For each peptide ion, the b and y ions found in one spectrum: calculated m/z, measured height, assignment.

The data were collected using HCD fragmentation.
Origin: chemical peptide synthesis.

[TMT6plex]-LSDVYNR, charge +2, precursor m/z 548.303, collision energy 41
175.119|740(y1)  289.162|50(y2)  343.254|110(b1)
377.180|10(y6(2+))  430.286|80(b2)  452.225|50(y3)
545.313|1000(b3)  551.294|260(y4)

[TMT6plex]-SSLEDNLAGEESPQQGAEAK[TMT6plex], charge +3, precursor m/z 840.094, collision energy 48
317.202|200(b1)  376.276|740(y1)  404.234|430(b2)
447.313|410(y2)  517.318|360(b3)  576.355|260(y3)
646.361|410(b4)  647.393|90(y4)  704.414|350(y5)
761.388|1000(b5)  832.473|190(y6)  875.431|850(b6)
960.531|100(y7)  988.515|140(b7)  1059.552|100(b8)

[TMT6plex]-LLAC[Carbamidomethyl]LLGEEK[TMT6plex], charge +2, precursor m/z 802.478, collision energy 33
343.254|1000(b1)  376.276|590(y1)  456.338|850(b2)
505.318|430(y2)  527.375|600(b3)  634.361|170(y3)
687.406|450(b4)  691.382|960(y4)  800.490|570(b5)
804.466|640(y5)  913.574|530(b6)  917.551|290(y6)
970.596|120(b7)  1077.581|400(y7)  1099.638|190(b8)
1148.618|450(y8)  1228.681|130(b9)  1261.702|380(y9)

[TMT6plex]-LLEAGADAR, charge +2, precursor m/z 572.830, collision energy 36
175.119|130(y1)  246.156|1000(y2)  343.254|170(b1)
361.183|10(y3)  456.338|100(b2)  489.242|10(y5)
560.279|80(y6)  585.381|170(b3)  656.418|70(b4)
689.321|40(y7)  713.440|90(b5)  784.477|50(b6)
802.405|90(y8)  899.504|400(b7)

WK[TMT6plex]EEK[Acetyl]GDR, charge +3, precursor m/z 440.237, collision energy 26
175.119|220(y1)  259.140|160(y4(2+))  290.146|50(y2)
323.661|50(y5(2+))  337.197|130(b3(2+))  347.167|910(y3)
388.183|100(y6(2+))  401.718|90(b4(2+))  486.771|110(b5(2+))
517.273|800(y4)  544.344|550(b2)  566.812|1000(y7(2+))
646.315|380(y5)  673.387|140(b3)  775.358|500(y6)
802.430|140(b4)

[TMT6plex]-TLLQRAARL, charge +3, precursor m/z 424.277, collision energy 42
132.102|50(y1)  288.203|40(y2)  293.693|10(y5(2+))
331.218|850(b1)  357.722|60(y6(2+))  359.240|70(y3)
414.264|120(y7(2+))  421.276|140(b5(2+))  430.277|240(y4)
444.302|1000(b2)  456.795|50(b6(2+))  470.806|40(y8(2+))
492.314|80(b7(2+))  557.386|240(b3)  570.364|30(b8(2+))
685.445|50(b4)  714.437|20(y6)

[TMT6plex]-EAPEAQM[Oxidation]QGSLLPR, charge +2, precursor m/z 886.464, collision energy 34
175.119|77(y1)  272.172|308(y2)  359.213|1000(b1)
385.256|77(y3)  430.250|923(b2)  642.393|77(y6)
656.345|231(b4)  727.382|154(b5)  770.452|154(y7)
855.441|308(b6)

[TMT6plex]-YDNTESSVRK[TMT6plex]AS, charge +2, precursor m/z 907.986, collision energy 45
393.234|330(b1)  508.260|1000(b2)  534.345|300(y3)
622.303|250(b3)  654.359|90(y10(2+))  723.351|160(b4)
789.514|70(y5)  852.394|190(b5)  876.546|90(y6)
939.426|180(b6)  963.578|150(y7)  1026.458|130(b7)
1125.526|90(b8)  1307.712|240(y10)

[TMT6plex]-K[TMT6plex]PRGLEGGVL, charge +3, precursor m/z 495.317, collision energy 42
132.102|440(y1)  231.170|70(y2)  294.218|50(b1(2+))
342.744|20(b2(2+))  420.795|40(b3(2+))  449.305|30(b4(2+))
505.847|40(b5(2+))  570.369|180(b6(2+))  587.428|100(b1)
598.879|390(b7(2+))  627.390|1000(b8(2+))  676.924|30(b9(2+))
897.515|30(y9)  1253.773|40(b8)

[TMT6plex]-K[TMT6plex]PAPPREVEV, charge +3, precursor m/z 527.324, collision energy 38
118.086|100(y1)  247.129|40(y2)  294.218|1000(b1(2+))
342.744|50(b2(2+))  378.263|510(b3(2+))  413.227|170(y7(2+))
426.789|70(b4(2+))  587.428|160(b1)  728.394|120(y6)
731.943|60(b9(2+))  755.518|50(b3)  825.446|410(y7)
896.484|250(y8)  993.536|950(y9)

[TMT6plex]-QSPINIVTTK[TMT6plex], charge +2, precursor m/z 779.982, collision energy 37
358.229|1000(b1)  376.276|460(y1)  445.261|910(b2)
477.323|390(y2)  542.314|50(b3)  578.371|720(y3)
655.398|230(b4)  677.440|550(y4)  769.441|680(b5)
790.524|170(y5)  882.525|400(b6)  904.567|260(y6)
981.593|240(b7)  1017.651|50(y7)  1082.641|90(b8)
1114.703|310(y8)  1183.688|50(b9)  1201.735|200(y9)